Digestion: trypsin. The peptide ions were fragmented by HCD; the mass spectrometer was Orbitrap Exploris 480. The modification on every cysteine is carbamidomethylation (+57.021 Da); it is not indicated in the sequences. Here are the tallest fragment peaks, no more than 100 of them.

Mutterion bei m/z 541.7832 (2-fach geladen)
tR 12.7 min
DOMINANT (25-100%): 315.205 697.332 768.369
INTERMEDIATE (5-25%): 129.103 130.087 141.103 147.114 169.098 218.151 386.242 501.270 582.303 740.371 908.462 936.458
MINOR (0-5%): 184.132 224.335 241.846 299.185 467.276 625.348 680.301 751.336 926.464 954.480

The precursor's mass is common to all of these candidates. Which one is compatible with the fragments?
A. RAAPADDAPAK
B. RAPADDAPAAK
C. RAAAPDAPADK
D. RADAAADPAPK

RAAPADDAPAK, labeled A. Count of matched b and y ions: 12 for A, 6 for B, 7 for C and 5 for D.

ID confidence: secure
Explained peaks:
y1-H2O: 129.10
y1-NH3: 130.09
internal AP-CO: 141.10
y1: 147.11
internal AP: 169.10
y2: 218.15
b3: 299.19
y3: 315.21
y4: 386.24
b5: 467.28
y5: 501.27
b6: 582.30
b7-NH3: 680.30
b7: 697.33
a8: 740.37
b8-NH3: 751.34
b8: 768.37
y10-H2O: 908.46
y10: 926.46
b10: 936.46